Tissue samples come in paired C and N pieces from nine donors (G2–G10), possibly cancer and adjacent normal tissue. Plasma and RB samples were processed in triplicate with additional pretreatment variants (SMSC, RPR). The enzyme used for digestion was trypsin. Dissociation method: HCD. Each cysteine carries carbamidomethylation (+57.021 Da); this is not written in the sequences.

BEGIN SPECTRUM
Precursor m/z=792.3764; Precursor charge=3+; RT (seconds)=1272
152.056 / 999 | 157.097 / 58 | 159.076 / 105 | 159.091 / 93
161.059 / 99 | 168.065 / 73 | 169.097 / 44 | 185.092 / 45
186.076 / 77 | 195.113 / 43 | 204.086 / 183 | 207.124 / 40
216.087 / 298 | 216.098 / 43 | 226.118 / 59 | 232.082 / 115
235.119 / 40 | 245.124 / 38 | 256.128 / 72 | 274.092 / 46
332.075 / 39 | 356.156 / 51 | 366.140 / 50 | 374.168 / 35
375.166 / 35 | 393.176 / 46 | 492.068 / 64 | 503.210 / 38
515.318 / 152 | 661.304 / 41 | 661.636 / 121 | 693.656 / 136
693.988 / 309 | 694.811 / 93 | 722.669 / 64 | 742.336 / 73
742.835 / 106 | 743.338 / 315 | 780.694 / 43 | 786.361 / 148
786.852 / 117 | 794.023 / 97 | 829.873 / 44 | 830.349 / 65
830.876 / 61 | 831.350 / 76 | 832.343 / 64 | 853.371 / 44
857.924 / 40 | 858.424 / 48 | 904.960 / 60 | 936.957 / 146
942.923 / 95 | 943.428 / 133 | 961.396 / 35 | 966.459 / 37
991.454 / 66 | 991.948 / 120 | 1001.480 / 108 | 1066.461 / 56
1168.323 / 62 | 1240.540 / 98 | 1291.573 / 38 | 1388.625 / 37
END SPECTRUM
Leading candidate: TGSQEGTSM[+15.9949]EGSRPAAPAEPGTLK
Estimated probability: 0.90
Backbone bonds with an ion: 5 of 23
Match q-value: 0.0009
Residues whose order the peaks leave open: T1-G2, S3-Q4, G6-T7, S8-E19, P20-K24
Explained peaks: 159.08 is b2, 356.16 is b4-18, 374.17 is b4, 503.21 is b5, 515.32 is y5, 831.35 is b9-64, 857.92 is y17(2+), 858.42 is y17(2+) iso1, 904.96 is y19-64(2+), 936.96 is y19(2+), 1001.48 is y20(2+)